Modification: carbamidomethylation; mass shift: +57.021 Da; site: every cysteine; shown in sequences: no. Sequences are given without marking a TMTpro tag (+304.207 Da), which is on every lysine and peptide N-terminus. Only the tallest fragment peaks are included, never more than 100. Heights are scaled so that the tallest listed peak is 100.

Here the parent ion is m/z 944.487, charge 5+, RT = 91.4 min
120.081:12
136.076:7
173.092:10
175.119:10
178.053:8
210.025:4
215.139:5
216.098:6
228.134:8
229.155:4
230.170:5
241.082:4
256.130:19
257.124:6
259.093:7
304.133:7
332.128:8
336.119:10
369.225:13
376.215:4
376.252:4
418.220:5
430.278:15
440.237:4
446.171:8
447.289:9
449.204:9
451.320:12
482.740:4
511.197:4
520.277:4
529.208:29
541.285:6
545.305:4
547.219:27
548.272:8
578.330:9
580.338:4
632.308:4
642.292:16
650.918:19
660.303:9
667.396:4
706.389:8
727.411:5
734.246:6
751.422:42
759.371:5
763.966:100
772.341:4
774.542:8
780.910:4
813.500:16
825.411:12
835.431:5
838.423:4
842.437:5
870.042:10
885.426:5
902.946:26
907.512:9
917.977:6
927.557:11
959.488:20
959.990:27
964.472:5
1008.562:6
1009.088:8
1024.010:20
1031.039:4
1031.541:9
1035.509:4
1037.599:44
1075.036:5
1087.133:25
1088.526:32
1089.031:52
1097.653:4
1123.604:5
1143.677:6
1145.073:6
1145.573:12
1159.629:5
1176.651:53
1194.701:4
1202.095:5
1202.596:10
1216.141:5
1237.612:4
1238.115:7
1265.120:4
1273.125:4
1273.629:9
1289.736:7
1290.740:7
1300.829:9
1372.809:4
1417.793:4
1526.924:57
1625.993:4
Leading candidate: AAMQEEAQQLRDEIEELNAAINLCQQQLPATGVPITHQR, 0.99
Modifications: only the fixed ones; Cleavages seen: 27 of 38; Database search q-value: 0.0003; From protein: Carbohydrate-responsive element-binding protein (Mlxipl, Q99MZ3); Organism: Mus musculus; Precursor neutral mass: 4717.399 Da; Residues the ladder does not order: Q8-R11, N22-Q26, P29-A30, G32-V33, P34-I35, H37-Q38
Annotation: 175.119 (y1), 257.124 (internal NAA), 376.215 (y6^2+), 376.252 (b1), 440.237 (y3), 447.289 (b2), 541.285 (y4), 578.330 (b3), 706.389 (b4), 751.422 (y6), 780.910 (b11^2+), 835.431 (b5), 838.423 (b12^2+), 902.946 (b13^2+), 907.512 (y8), 959.488 (b14^2+), 959.990 (b14^2+ iso1), 964.472 (b6), 1008.562 (y9), 1024.010 (b15^2+), 1031.039 (y18^2+), 1031.541 (y18^2+ iso1), 1035.509 (b7), 1088.526 (b16^2+), 1089.031 (b16^2+ iso1), 1145.073 (b17^2+), 1145.573 (b17^2+ iso1), 1159.629 (y11-17), 1176.651 (y11), 1202.095 (b18^2+), 1202.596 (b18^2+ iso1), 1237.612 (b19^2+), 1238.115 (b19^2+ iso1), 1273.125 (b20^2+), 1273.629 (b9-18), 1289.736 (y12), 1290.740 (y12 iso1), 1417.793 (y13)

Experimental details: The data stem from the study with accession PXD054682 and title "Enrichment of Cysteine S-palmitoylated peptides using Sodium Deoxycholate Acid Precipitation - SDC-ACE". Species in the dataset: Acyrthosiphon pisum and Mus musculus. Sample conditions: material: tissue membrane protein fraction (pooled TMT mix of six tissues); tmt channels: kidney, heart, brain, liver, brown adipose tissue, white adipose tissue (2 replicates each), tissue mixture; extract: SDC-ACE enriched de-palmitoylated peptides; method: TMTpro labelling, high pH RP fractionation, Orbitrap Exploris 480, HCD; fraction: high pH fraction 05. Proteolysis was carried out with trypsin. Ions fragmented via HCD.